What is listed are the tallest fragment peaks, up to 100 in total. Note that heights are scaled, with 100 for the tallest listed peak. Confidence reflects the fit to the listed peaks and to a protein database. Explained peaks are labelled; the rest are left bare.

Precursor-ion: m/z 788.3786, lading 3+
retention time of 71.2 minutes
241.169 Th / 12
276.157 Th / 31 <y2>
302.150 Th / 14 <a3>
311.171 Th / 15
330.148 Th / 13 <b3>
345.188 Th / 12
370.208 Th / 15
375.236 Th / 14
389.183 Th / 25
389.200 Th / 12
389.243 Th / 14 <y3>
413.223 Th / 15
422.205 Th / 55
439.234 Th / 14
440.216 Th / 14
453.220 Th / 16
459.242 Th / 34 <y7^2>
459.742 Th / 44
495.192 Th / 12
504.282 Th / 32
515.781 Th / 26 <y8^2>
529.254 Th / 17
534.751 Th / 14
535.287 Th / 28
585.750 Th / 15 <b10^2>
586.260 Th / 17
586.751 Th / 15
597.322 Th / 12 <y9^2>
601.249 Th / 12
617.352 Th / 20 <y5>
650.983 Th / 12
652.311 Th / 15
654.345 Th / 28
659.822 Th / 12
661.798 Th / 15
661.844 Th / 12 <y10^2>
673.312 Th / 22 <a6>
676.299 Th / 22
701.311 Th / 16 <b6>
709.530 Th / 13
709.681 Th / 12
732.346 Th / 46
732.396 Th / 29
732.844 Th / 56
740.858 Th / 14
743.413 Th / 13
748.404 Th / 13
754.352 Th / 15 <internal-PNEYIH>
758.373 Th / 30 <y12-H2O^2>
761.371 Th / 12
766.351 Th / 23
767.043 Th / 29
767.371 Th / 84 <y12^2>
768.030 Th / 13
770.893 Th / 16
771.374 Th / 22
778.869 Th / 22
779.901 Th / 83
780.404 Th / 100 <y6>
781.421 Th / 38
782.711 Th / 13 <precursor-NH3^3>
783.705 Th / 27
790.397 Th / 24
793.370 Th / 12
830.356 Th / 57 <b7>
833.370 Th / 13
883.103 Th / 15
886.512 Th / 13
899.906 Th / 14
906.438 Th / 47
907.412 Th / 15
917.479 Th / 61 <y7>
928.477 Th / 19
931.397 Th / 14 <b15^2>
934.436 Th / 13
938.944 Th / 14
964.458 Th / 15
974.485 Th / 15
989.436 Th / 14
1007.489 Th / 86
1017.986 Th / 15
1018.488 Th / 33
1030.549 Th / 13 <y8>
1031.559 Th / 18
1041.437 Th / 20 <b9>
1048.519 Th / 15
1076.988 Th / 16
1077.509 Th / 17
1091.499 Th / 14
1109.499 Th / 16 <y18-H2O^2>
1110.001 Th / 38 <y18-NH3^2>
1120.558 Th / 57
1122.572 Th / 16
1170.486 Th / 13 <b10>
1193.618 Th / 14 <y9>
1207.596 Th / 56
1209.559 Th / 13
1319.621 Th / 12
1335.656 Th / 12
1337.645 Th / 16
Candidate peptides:
1. (fo)-VAMSHFEPNEYIHYDLLEK, 65%
2. VAMS(fo)HFEPNEYIHYDLLEK, 20%
3. something unlisted, 15%
The site of the modification is ambiguous.
Species: Homo sapiens
Observed mass: 2362.114 Da

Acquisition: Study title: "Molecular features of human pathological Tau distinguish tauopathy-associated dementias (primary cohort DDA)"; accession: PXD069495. The origin of the sample is Homo sapiens. Conditions of this sample: material: cerebral cortex; clinical group: chronic traumatic encephalopathy; extract: sarkosyl-insoluble fraction. Peptides were generated by digestion with trypsin. The mass spectrometer used for acquisition was timsTOF Pro.